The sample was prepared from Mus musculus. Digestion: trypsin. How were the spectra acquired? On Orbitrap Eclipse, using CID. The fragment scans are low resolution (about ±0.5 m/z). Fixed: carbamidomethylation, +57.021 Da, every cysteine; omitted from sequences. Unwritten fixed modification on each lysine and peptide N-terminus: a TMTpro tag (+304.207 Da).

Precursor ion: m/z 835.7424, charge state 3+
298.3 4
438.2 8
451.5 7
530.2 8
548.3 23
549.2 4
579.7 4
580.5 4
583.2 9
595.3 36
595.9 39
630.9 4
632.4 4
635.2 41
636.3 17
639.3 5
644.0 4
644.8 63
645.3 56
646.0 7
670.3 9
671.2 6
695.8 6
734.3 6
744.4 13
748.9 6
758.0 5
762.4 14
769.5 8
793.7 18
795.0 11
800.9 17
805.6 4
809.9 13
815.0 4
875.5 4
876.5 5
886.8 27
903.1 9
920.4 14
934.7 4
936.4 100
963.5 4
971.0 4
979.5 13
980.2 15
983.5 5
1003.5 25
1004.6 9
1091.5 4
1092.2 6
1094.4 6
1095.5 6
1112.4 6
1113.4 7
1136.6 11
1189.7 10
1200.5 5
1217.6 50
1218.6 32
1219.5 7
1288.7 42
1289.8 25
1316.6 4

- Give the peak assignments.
  548.3: y5+
635.2: y6+
734.3: y7+
920.4: y8+
1217.6: y11+
1316.6: y12+
762.4: b4+
875.5: b5+
1003.5: b6+
1189.7: b7+
1288.7: b8+
758.0: b10++
793.7: b11++
886.8: b12++
936.4: b13++
979.5: b14++
1136.6: b17++
530.2: y5-H2O+
744.4: b4-H2O+
748.9: b10-H2O++
549.2: y5+ isotope
636.3: y6+ isotope
1004.6: b6+ isotope
1218.6: y11+ isotope
1289.8: b8+ isotope

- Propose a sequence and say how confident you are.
  AQEELQWVPEAWVSPDTES (almost certain)

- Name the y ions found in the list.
  y5, y6, y7, y8, y11 and y12.

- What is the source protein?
  MAGUK p55 subfamily member 4 (Mpp4, Q6P7F1), residues 617 to 635.

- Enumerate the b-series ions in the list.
  b4, b5, b6, b7, b8, b10, b11, b12, b13, b14 and b17.